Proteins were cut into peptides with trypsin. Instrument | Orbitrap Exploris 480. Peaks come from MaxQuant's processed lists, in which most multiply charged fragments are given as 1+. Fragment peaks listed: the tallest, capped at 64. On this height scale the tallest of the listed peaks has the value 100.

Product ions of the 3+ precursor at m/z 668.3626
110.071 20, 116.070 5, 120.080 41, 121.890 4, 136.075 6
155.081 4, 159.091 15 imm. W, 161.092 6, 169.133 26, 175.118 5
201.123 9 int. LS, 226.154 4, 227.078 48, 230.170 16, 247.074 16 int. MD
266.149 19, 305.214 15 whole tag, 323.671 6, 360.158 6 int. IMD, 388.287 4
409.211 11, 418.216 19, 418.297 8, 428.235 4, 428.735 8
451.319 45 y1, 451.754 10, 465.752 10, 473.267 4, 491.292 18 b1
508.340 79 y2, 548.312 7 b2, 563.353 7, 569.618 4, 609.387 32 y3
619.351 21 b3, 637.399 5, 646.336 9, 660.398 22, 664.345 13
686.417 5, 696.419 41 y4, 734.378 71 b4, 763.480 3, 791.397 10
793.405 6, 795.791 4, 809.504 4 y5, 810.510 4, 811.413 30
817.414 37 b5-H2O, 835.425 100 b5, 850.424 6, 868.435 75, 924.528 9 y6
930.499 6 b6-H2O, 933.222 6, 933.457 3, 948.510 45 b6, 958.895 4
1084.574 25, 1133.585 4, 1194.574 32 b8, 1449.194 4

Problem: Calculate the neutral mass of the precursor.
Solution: 2002.066 Da. Working: subtract the proton mass 1.00728 from the m/z, then multiply by 3.

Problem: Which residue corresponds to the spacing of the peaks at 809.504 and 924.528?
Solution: The separation is 115.024, consistent with aspartate (D) at residue mass 115.027.

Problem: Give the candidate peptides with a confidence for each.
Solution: [+304.2071]-WGADTIMDLSTGK[+304.2071]
Assignment confidence: 0.99

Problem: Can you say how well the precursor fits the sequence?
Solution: The error is -1.5 ppm, given a calculated m/z of 668.3636.

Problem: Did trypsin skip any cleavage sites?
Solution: The peptide contains none.

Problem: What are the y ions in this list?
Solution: y1, y2, y3, y4, y5 and y6.